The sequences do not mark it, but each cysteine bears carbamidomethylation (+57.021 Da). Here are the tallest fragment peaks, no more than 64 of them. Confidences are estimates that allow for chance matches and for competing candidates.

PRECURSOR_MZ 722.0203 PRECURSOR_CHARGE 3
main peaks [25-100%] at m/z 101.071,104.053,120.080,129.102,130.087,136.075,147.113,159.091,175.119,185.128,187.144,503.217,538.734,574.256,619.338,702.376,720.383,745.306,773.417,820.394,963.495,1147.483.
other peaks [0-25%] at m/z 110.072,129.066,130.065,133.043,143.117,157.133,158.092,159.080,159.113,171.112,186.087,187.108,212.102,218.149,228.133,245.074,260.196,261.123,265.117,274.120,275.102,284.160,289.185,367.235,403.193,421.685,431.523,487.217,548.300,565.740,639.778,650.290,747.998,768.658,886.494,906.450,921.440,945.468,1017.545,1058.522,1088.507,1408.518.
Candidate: ADRDEASPYAAMLAAQDVAAK
Confidence in the match: 0.90
Modified residues: none; Formula: C91H146N26O33S; Error: +5.7 ppm; Matched intensity: 55%; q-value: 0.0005; Protein match: 40S ribosomal protein S14 (TRIADDRAFT_36348, B3S4M7); Location: 64-84; Order taken from the database: A1-S7, A15-V18
Fragment annotation: 147.113 = y1, 218.149 = y2, 289.185 = y3, 702.376 = y7, 773.417 = y8, 886.494 = y9, 1017.545 = y10, 745.306 = b7, 421.685 = b8^2+, 503.217 = b9^2+, 538.734 = b10^2+, 1147.483 = b11, 574.256 = b11^2+, 639.778 = b12^2+, 129.102 = y1-H2O, 130.087 = y1-NH3, 565.740 = b11-NH3^2+, 143.117 = internal VA-CO, 157.133 = internal LA-CO, 171.112 = internal VA, 185.128 = internal LA, 245.074 = internal DE, 261.123 = internal PY, 274.120 = internal AAM, 403.193 = internal PYAA, 101.071 = immonium Q, 104.053 = immonium M, 136.075 = immonium Y

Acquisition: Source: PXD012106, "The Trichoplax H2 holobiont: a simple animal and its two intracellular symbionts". In terms of species, the sample is from Trichoplax sp. H2. Recorded for this sample: material: whole animals. The digesting enzyme was trypsin. Tandem mass spectra were obtained on Q Exactive by means of HCD fragmentation.